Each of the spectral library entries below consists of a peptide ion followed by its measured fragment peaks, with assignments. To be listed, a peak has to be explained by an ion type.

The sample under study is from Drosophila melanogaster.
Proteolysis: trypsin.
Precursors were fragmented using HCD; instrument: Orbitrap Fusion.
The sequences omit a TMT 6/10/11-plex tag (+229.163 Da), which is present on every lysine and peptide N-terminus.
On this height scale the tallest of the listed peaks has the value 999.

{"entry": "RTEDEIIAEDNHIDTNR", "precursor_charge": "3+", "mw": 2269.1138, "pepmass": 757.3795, "data": {"175.119": [237, "y1"], "252.109": [91, "int. NH"], "366.198": [769, "b4^2"], "378.194": [138, "y6^2"], "390.210": [779, "y3"], "430.720": [999, "b5^2"], "487.262": [414, "b6^2"], "505.237": [506, "y4"], "543.804": [257, "b7^2"], "579.323": [129, "b8^2"], "579.824": [134, "b8^2 iso1"], "618.322": [519, "y5"], "701.358": [177, "b10^2"], "701.859": [215, "b10^2 iso1"], "714.363": [146, "b4-17"], "731.390": [433, "b4"], "755.381": [210, "y6"], "843.406": [221, "b5-17"], "852.397": [77, "y7-17"], "860.433": [491, "b5"], "869.424": [291, "y7"], "945.522": [107, "a6"], "956.491": [114, "b6-17"], "973.517": [311, "b6"], "984.451": [173, "y8"], "1058.607": [94, "a7"], "1086.602": [86, "b7"], "1113.494": [144, "y9"], "1184.531": [251, "y10"], "1401.709": [98, "b10"], "1402.712": [116, "b10 iso1"]}}
Match confidence: 0.99

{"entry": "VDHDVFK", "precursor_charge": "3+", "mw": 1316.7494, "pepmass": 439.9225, "data": {"120.081": [53, "imm(F)"], "230.170": [253, "whole tag"], "253.093": [42, "int. DH"], "282.160": [50, "b3-18^2"], "291.166": [349, "b3^2"], "301.243": [48, "a1"], "329.238": [80, "b1"], "339.674": [45, "b4-18^2"], "348.679": [435, "b4^2"], "368.120": [17, "int. DHD"], "376.276": [352, "y1"], "444.265": [999, "b2"], "523.344": [517, "y2"], "553.329": [39, "a3"], "581.324": [74, "b3"], "622.413": [122, "y3"], "696.351": [137, "b4"], "737.440": [66, "y4"]}}
Match confidence: 0.99